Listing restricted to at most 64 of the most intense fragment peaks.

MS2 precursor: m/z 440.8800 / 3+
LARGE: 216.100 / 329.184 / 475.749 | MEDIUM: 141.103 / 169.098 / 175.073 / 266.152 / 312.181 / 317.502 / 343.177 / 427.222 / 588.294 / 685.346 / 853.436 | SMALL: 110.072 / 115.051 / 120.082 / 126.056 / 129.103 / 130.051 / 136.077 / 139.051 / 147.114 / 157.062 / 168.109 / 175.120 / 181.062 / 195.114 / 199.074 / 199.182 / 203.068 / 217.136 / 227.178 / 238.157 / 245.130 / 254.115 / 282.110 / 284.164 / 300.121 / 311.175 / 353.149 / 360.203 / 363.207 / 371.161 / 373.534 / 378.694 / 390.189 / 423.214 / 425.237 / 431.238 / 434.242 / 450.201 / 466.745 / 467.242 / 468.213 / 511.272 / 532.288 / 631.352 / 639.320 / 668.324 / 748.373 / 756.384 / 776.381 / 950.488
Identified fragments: 175.120: y1; 312.181: y2; 588.294: y4; 685.346: y5; 343.177: y5(2+); 756.384: y6; 378.694: y6(2+); 853.436: y7; 427.222: y7(2+); 950.488: y8; 475.749: y8(2+); 511.272: y9(2+); 373.534: y10(3+); 203.068: b2; 300.121: b3; 371.161: b4; 468.213: b5; 423.214: y3-18; 668.324: y5-17; 466.745: y8-18(2+); 282.110: b3-18; 353.149: b4-18; 450.201: b5-18; 175.073: a2; 141.103: internal PA-28; 169.098: internal PA; 195.114: internal PP; 217.136: internal PF-28; 245.130: internal PF; 266.152: internal PAP; 363.207: internal PAPP; 434.242: internal PAPPA; 639.320: internal PPAPFE; 110.072: immonium H; 120.082: immonium F; 467.242: y8-18(2+) M+1
Possible sequences: {"DSPAPPAPFEHR": 0.90}
Modifications: none | Formula: C59H85N17O18 | Theoretical neutral mass: 1319.6258 Da | Error: -5.8 ppm | Matched intensity: 68% | Species: Homo sapiens | Observed mass: 1319.618 Da

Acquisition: Species: Homo sapiens. Method used for fragmentation: HCD.